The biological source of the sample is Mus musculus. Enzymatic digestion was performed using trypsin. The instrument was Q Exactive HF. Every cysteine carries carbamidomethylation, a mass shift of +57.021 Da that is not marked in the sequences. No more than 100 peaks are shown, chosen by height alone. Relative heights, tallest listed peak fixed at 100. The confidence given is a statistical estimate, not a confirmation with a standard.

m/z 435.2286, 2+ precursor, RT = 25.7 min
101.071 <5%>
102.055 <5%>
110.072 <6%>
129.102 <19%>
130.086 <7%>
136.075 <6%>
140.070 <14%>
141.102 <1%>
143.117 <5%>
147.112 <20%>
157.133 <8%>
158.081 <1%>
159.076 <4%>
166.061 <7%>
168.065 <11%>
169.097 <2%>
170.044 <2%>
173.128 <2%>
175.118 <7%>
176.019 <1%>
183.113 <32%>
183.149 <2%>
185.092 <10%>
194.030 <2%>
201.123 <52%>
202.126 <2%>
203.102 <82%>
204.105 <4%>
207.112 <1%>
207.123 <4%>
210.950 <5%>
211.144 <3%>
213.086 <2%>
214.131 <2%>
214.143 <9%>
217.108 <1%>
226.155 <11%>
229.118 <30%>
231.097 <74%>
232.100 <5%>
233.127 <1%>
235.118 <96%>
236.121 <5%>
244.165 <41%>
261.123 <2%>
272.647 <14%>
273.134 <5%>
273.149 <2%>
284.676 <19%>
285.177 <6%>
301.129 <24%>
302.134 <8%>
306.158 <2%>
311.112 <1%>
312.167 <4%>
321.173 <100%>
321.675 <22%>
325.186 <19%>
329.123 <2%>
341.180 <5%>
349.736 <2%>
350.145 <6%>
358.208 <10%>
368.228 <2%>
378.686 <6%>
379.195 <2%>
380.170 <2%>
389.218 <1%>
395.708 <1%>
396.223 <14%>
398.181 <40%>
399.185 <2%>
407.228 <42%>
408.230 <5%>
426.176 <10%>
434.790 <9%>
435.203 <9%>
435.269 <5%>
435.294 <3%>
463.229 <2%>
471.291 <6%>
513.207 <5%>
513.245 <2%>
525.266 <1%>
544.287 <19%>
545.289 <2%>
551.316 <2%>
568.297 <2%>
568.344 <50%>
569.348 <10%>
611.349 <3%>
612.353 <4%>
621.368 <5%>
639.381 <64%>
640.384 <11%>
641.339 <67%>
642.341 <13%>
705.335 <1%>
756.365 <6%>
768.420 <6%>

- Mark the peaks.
  110.072 H immonium, 129.102 y1-H2O, 130.086 y1-NH3, 136.075 Y immonium, 147.112 y1, 201.123 a2, 202.126 a2 iso1, 226.155 y2-H2O, 229.118 b2, 244.165 y2, 272.647 y4²⁺, 273.149 y4²⁺ iso1, 321.173 y5²⁺, 321.675 y5²⁺ iso1, 350.145 internal-DPH, 378.686 y6²⁺, 389.218 y3-H2O, 398.181 internal-PHY, 399.185 internal-PHY iso1, 407.228 y3, 408.230 y3 iso1, 463.229 b4, 513.207 internal-DPHY, 544.287 y4, 545.289 y4 iso1, 641.339 y5, 642.341 y5 iso1, 705.335 b6-H2O, 756.365 y6

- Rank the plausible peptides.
  * LDPHYPK (confident)

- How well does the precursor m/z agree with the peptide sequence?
  A theoretical m/z of 435.2294 puts the error at -1.9 ppm.

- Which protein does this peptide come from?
  Coronin-2A (Coro2a, Q8C0P5), residues 71 to 77.

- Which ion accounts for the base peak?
  m/z 321.173 is identified as y5²⁺, representing the last 5 residues (PHYPK), charge 2+.

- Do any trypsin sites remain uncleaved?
  Missed cleavages: none.